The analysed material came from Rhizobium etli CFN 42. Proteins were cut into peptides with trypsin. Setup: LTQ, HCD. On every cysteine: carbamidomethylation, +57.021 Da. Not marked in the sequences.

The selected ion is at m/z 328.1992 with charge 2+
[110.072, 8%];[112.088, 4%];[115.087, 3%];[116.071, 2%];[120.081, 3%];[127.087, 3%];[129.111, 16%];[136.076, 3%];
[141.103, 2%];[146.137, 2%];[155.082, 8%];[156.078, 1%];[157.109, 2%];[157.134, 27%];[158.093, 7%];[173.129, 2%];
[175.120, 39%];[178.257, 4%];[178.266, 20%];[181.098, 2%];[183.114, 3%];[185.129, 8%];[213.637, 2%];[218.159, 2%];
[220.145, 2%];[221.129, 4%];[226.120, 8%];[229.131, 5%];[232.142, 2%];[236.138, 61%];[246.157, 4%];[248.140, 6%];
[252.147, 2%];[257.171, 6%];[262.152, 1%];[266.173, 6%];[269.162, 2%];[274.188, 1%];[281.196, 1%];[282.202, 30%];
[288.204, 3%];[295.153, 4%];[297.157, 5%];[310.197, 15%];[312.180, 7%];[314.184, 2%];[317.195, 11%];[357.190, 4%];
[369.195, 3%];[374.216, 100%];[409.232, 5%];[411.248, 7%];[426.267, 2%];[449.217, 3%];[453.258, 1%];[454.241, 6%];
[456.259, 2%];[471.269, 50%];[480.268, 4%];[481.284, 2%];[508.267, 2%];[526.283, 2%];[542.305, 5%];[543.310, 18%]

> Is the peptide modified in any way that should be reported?
The answer is no.

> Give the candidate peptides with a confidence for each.
LAPGAAR (99%)

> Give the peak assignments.
ion	m/z
y4	374.216
y5^2	236.138
y5	471.269
y1	175.120
a2	157.134
y3	317.195
int. APG	226.120
int. PG	155.082
b2	185.129
y1-NH3	158.093
y5-NH3	454.241
int. APGA	297.157
y2-NH3	229.131
y6	542.305
y4-NH3	357.190
y2	246.157
immonium R-NH3	112.088
int. PG-CO	127.087
y1-H2O	157.109
b6	481.284

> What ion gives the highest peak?
For m/z 374.216, the assignment is y4: the last 4 residues (GAAR), charge 1+.

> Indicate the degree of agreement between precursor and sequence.
By calculation the m/z is 328.1979, which means an error of +3.9 ppm.